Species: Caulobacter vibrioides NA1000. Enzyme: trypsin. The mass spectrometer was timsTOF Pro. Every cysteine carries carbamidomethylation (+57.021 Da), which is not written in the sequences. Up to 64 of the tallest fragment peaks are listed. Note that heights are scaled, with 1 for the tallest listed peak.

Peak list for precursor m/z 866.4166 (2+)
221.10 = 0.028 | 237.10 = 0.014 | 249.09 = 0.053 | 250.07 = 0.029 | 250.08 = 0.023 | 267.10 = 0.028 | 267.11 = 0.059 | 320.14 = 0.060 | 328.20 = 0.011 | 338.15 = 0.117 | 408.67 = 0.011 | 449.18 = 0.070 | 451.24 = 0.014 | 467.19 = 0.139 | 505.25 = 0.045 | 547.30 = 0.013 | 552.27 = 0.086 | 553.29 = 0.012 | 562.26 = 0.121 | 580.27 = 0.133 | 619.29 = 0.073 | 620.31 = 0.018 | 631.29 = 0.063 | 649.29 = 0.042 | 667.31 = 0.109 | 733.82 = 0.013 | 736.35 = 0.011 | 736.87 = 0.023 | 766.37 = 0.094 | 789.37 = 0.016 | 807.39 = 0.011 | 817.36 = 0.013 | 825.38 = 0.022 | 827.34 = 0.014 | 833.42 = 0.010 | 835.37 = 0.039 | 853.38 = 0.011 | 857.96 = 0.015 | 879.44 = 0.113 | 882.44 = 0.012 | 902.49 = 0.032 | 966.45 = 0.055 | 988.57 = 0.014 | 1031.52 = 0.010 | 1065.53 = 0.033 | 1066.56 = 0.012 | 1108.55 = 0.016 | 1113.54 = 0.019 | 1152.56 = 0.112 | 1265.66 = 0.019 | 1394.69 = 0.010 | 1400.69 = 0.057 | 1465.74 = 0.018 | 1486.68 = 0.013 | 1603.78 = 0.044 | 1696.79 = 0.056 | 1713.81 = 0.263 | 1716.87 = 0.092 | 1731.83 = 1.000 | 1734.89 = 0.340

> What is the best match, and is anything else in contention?
1) EHAELSWIFNCVAR	99%

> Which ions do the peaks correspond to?
precursor at 1731.83; b4 at 467.19; b5 at 580.27; b5-H2O at 562.26; b3 at 338.15; y7 at 879.44; y9 at 1152.56; b6 at 667.31; y6 at 766.37; a5 at 552.27; y5 at 619.29; b4-H2O at 449.18; b3-H2O at 320.14; b2 at 267.11; b8 at 966.45; b2-H2O at 249.09; y4 at 505.25; b6-H2O at 649.29; b7-H2O at 835.37; y8 at 1065.53; a7 at 825.38; y10 at 1265.66; b9 at 1113.54; y12 at 1465.74; b12 at 1486.68; b7 at 853.38; y3-NH3 at 328.20; y11 at 1394.69

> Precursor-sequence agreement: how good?
A theoretical m/z of 866.4172 puts the error at -0.7 ppm.